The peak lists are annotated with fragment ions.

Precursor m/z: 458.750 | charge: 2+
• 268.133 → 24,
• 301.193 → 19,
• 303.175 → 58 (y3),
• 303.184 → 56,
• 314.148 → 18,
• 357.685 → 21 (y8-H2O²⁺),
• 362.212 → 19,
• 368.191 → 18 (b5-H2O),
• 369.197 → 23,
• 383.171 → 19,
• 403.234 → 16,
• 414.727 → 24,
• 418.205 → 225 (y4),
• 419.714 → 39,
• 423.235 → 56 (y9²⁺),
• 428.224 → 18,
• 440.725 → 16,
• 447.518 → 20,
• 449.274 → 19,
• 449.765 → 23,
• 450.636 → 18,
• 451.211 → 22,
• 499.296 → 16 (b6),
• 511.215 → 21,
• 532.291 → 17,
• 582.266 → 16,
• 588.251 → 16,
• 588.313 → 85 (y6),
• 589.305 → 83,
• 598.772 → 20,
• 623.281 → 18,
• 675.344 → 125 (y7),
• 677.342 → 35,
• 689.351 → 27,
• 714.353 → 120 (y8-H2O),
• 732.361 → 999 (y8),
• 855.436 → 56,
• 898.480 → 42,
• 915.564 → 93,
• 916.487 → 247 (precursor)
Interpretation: ALGSGLN[Deamidated]AGR (firm)
Formula: C37H65N13O14 | Bonds covered: 6 of 9 | Neutral mass: 915.485 Da | Order not fixed by the main ion series: G5-L6, A8-R10

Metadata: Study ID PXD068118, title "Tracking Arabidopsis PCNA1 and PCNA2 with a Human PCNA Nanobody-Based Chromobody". Derived from Arabidopsis thaliana. Sample details: material: flower buds; genotype: pPCNA1-PCNA1-TagRFP expressing; treatment: pull-down with RFP-Trap; extract: formaldehyde cross-linked RFP-Trap immunoprecipitate. Proteolysis was carried out with trypsin. Source instrument: timsTOF Pro 2.